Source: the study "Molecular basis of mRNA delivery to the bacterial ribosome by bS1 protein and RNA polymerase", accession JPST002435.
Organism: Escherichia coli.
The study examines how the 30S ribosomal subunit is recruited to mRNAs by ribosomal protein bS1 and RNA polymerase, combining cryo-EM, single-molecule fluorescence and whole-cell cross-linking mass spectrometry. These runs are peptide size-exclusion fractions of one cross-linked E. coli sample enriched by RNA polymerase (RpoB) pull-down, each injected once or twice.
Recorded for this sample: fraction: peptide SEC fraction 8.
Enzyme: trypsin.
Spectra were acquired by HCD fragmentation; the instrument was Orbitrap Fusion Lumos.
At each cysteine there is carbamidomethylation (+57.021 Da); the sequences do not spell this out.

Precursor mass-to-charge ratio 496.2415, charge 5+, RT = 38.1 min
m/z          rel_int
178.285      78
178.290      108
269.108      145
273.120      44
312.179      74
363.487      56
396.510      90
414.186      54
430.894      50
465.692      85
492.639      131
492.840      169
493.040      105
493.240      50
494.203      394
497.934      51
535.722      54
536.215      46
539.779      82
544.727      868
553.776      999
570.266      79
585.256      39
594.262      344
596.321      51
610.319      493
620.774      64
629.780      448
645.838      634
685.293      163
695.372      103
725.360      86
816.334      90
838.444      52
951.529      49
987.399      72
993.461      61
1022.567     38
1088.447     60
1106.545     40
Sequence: MHAEGRPVDILAVTGNMDEEHR
ID confidence: firm, 99%
Mods: none
Monoisotopic mass: 2476.1587 Da
Share of listed intensity explained: 90%
Cleavages seen: 12 of 21
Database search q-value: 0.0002
Source protein: Surface composition regulator (glgS, P64244)
Position in protein: 21-42
Organism: Escherichia coli
Order not fixed by the main ion series: M1-H2, A3-D9, H21-R22
Explained peaks:
ion	m/z
y2	312.179
y4	570.266
y5	685.293
y6	816.334
y7 2+	465.692
y8	987.399
y8 2+	494.203
y9	1088.447
y9 2+	544.727
y9 3+	363.487
y10 2+	594.262
y10 3+	396.510
y11 2+	629.780
b2	269.108
b9	993.461
b10	1106.545
b10 2+	553.776
b11 2+	610.319
b12 2+	645.838
b12 3+	430.894
b13 2+	695.372
y9-H2O 2+	535.722
y9-NH3 2+	536.215
y10-H2O 2+	585.256
y11-H2O 2+	620.774
p-H2O 5+	492.639
p-NH3 5+	492.840
internal TGN	273.120
p-NH3 5+ 13C	493.040
p-NH3 5+ 13C2	493.240